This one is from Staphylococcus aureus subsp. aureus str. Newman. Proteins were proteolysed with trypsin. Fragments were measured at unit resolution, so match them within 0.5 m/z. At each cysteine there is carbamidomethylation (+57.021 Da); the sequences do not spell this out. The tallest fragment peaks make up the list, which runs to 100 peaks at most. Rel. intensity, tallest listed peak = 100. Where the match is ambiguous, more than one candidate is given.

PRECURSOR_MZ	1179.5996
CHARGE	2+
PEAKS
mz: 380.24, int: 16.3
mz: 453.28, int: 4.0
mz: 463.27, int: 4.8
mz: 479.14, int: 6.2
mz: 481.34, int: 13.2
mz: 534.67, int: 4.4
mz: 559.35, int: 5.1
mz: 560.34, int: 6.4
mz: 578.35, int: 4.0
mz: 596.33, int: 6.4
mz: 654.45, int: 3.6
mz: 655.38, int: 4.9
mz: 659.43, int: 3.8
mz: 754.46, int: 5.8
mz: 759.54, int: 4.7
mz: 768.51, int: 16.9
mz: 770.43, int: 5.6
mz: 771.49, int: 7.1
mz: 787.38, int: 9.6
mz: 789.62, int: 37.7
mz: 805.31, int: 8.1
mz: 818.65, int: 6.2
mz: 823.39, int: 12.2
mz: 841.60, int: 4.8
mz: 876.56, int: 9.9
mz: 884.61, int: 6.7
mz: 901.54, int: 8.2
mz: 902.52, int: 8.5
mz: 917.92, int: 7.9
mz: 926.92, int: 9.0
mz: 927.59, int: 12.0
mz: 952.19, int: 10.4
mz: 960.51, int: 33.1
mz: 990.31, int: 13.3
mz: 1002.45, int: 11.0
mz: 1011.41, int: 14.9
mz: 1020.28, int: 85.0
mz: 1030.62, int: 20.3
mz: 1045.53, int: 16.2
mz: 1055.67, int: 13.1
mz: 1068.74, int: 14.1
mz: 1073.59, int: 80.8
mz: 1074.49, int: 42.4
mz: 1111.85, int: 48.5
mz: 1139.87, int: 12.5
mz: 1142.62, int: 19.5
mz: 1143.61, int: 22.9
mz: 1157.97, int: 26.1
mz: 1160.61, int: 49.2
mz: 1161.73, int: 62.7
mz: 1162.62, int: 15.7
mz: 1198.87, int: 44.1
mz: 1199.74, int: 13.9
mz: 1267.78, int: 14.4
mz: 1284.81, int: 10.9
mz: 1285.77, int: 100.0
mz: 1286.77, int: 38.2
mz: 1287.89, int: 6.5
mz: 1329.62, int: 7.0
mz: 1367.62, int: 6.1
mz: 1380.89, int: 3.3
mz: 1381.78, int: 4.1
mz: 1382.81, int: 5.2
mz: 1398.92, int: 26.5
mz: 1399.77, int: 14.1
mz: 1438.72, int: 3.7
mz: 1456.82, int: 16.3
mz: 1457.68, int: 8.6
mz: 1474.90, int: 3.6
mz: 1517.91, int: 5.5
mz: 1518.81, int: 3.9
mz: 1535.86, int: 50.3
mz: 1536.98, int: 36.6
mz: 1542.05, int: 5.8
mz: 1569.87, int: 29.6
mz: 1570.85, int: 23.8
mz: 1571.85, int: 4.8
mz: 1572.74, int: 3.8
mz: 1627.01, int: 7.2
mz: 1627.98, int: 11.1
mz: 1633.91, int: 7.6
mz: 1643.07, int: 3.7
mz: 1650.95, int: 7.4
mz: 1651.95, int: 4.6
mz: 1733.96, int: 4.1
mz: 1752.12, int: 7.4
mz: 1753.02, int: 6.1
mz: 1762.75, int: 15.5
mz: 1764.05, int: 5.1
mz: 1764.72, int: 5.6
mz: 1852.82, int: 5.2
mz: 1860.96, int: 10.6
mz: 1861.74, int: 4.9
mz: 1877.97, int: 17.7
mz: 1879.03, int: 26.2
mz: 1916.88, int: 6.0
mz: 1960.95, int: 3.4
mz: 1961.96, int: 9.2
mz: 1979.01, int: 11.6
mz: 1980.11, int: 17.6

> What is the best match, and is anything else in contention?
FGDSVTTDHISPAGAIGK[+8.0142]DTPAGK[+8.0142]
P(correct): 0.99

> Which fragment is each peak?
y4 at 380.24 | y5 at 481.34 | y6 at 596.33 | y8 at 789.62 | y9 at 902.52 | y11 at 1030.62 | y13 at 1198.87 | y14 at 1285.77 | y15 at 1398.92 | y16 at 1535.86 | y16++ at 768.51 | y17 at 1650.95 | y18 at 1752.12 | y18++ at 876.56 | y21++ at 1020.28 | b8 at 823.39 | b9 at 960.51 | b10 at 1073.59 | b11 at 1160.61 | b15 at 1456.82 | b16 at 1569.87 | b17 at 1627.01 | b19 at 1877.97 | b20 at 1979.01 | b20++ at 990.31 | y5-H2O at 463.27 | y6-H2O at 578.35 | y8-H2O at 771.49 | y9-H2O at 884.61 | y14-H2O at 1267.78 | y15-H2O at 1380.89 | y15-NH3 at 1381.78 | y16-H2O at 1517.91 | y16-H2O++ at 759.54 | y17-NH3 at 1633.91 | y18-H2O at 1733.96 | y22-H2O++ at 1068.74 | b10-H2O at 1055.67 | b11-H2O at 1142.62 | b11-NH3 at 1143.61 | b14-H2O at 1367.62 | b15-H2O at 1438.72 | b19-NH3 at 1860.96 | b20-H2O at 1960.95 | b20-NH3 at 1961.96 | a10 at 1045.53 | b10 isotope at 1074.49 | y13 isotope at 1199.74 | y14 isotope at 1286.77 | y15 isotope at 1399.77 | b15 isotope at 1457.68 | y16 isotope at 1536.98 | b16 isotope at 1570.85 | y17 isotope at 1651.95 | y18 isotope at 1753.02

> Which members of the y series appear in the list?
y4, y5, y6, y8, y9, y11, y13, y14, y15, y16, y17, y18 and y21.

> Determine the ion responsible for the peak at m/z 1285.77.
m/z 1285.77 represents y14, namely the last 14 residues (SPAGAIGKDTPAGK), charge 1+.

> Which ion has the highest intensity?
The signal at m/z 1285.77 corresponds to y14, namely the last 14 residues (SPAGAIGKDTPAGK), charge 1+.